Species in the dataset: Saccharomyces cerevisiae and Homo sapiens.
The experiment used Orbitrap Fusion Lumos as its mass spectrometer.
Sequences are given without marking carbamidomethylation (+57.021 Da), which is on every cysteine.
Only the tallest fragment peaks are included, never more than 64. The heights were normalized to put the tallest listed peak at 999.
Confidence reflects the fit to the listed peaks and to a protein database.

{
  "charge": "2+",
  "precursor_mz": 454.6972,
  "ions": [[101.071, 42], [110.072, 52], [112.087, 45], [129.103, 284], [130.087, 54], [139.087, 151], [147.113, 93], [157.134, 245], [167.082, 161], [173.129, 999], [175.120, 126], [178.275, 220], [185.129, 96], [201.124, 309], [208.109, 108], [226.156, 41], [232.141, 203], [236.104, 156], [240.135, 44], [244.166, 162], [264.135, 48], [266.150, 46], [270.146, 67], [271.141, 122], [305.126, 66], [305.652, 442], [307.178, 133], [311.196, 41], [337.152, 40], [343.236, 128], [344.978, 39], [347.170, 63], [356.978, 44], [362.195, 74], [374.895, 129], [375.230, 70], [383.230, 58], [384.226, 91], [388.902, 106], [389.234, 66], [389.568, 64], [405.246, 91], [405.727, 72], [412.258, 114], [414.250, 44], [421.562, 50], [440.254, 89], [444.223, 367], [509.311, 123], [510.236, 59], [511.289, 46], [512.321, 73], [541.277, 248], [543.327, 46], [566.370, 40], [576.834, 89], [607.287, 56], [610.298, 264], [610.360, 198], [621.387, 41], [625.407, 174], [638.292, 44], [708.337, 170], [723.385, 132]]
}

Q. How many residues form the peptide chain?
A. Residues: 7.

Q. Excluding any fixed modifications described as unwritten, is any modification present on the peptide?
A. Yes. Modification entry: phosphorylation on S3.

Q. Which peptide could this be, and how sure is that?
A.
  VTS[Phospho]HEQK (prob. 0.95)

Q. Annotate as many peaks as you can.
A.
- y1 +K, 147.113
- y4 +HEQ, 541.277
- y4++, 271.141
- b2 +VT, 201.124
- y1-H2O, 129.103
- y1-NH3, 130.087
- y5-H3PO4, 610.298
- y5-H3PO4++, 305.652
- b3-H3PO4, 270.146
- a2, 173.129
- imm. Q, 101.071
- imm. H, 110.072